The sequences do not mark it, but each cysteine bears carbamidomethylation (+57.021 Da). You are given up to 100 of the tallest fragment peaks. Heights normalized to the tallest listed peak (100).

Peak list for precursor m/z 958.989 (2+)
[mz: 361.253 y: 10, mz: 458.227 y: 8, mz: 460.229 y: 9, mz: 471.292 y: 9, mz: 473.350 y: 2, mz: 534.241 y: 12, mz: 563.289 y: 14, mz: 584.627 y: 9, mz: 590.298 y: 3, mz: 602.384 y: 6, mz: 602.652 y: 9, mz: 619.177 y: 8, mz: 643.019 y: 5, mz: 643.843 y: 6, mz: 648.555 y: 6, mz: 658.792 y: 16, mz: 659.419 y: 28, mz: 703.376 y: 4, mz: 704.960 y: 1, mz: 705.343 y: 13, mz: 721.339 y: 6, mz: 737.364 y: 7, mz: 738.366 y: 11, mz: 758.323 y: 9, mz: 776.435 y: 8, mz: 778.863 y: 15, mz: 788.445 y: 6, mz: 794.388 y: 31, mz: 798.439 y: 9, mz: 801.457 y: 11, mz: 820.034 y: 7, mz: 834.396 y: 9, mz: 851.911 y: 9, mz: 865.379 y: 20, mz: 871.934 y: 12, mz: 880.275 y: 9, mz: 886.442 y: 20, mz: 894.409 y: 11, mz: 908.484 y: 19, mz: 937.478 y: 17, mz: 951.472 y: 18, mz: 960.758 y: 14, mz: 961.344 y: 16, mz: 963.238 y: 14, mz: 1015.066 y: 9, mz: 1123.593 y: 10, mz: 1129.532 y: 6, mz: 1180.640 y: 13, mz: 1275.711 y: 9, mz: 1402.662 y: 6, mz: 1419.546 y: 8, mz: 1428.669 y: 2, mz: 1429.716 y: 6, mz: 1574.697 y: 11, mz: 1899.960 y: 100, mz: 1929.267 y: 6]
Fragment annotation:
y4	602.384
y5	659.419
y6	788.445
y9	1123.593
y10	1180.640
b6	737.364
b7	794.388
b10	1129.532
b13	1428.669
b14^2+	778.863
y3-18	471.292
y15-18^2+	871.934
b5-18	590.298
Plausible peptides: {"RPQPEEGATYEGIQK(hib)K": "25%", "RPQPEEGATYEGIQKK(hib)": "15%", "something unlisted": "60%"}
Observed mass: 1915.963 Da

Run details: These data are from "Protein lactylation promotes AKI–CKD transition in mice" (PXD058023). This one is from Mus musculus. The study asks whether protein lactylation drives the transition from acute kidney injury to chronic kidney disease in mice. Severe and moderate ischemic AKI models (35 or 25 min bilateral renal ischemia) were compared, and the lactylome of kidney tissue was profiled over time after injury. The proteins underwent trypsin digestion. Acquisition instrument: timsTOF Pro. Multiply charged fragments may be listed at their singly charged m/z, since the data were charge-deconvoluted.